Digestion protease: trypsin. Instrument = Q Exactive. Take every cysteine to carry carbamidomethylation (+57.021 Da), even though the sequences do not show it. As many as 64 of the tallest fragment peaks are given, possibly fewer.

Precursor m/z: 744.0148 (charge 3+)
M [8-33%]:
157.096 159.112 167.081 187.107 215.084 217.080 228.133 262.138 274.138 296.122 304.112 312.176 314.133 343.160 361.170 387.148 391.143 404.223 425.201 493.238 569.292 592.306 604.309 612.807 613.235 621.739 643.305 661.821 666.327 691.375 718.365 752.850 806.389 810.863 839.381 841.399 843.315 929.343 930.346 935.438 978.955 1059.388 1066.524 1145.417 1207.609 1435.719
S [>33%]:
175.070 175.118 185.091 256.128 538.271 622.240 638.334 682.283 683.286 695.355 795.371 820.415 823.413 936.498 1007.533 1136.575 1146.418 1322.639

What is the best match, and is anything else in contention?
SSVSSTDMLDAEALQGPHSAAR
Confidence: secure

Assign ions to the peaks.
mz,ion
159.112,int SV-28
175.070,b2
175.118,y1
187.107,int SV
217.080,int TD
256.128,b3-18
262.138,y5-18^2
274.138,b3
304.112,int STD
343.160,b4-18
361.170,b4
387.148,int DAEA
391.143,int SSTD
404.223,y4
604.309,y12^2
638.334,y6
661.821,y13^2
695.355,y7
718.365,y14^2
806.389,y8-17
823.413,y8
841.399,y16^2
935.438,y18^2
936.498,y9
978.955,y19^2
1007.533,y10
1136.575,y11
1207.609,y12
1322.639,y13
1435.719,y14